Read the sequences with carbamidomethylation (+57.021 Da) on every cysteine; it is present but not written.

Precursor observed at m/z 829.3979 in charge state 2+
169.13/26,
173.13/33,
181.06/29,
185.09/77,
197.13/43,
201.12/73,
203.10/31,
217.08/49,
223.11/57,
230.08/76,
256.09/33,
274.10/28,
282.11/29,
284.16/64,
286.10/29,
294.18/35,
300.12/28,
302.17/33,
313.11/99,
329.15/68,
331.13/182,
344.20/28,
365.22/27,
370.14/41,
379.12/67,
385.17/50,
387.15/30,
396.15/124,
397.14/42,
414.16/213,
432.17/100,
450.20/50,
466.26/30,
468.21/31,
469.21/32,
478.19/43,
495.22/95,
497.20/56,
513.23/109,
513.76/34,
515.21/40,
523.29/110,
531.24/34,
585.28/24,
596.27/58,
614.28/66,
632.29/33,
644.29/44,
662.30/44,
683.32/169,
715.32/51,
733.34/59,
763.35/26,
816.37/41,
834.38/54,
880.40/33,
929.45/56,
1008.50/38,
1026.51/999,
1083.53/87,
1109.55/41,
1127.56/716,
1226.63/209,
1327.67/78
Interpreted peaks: 294.18 (y(2)), 365.22 (y(3)), 466.26 (y(4)), 523.29 (y(5)), 683.32 (y(6)), 929.45 (y(8)), 1026.51 (y(9)), 513.76 (y(9)^2), 1127.56 (y(10)), 1226.63 (y(11)), 1327.67 (y(12)), 230.08 (b(3)), 331.13 (b(4)), 432.17 (b(5)), 531.24 (b(6)), 632.29 (b(7)), 1008.50 (y(9)-H2O), 1109.55 (y(10)-H2O), 313.11 (b(4)-H2O), 414.16 (b(5)-H2O), 513.23 (b(6)-H2O), 614.28 (b(7)-H2O), 169.13 (int. PV-CO), 173.13 (int. TV-CO), 185.09 (int. TT-H2O), 197.13 (int. PV), 201.12 (int. TV), 203.10 (int. TT), 217.08 (int. DT), 256.09 (int. GDT-H2O), 274.10 (int. GDT), 284.16 (int. TTV-H2O), 302.17 (int. TTV), 344.20 (int. PVF), 662.30 (int. PVFCGT)
Candidates:
  GGDTTVTPVFCGTAFK, probability 99%
Modified residues: only the fixed ones
Chemical formula: C73H112N18O24S
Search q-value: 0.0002
Protein match: Elongation factor G (fusA1, A0ABY3Z3I9)
Position in protein: 261-276
Precursor neutral mass: 1656.781 Da
Order not fixed by the main ion series: G1-D3, V9-F10, F15-K16

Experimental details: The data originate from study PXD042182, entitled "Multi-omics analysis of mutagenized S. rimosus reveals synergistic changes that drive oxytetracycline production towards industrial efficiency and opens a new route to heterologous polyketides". The sample material stems from Streptomyces rimosus subsp. rimosus. The peptides come from proteins digested with trypsin. Data acquired on Q Exactive HF. These are deconvoluted peaks, so an ion of higher charge, the precursor included, can appear at its 1+ m/z.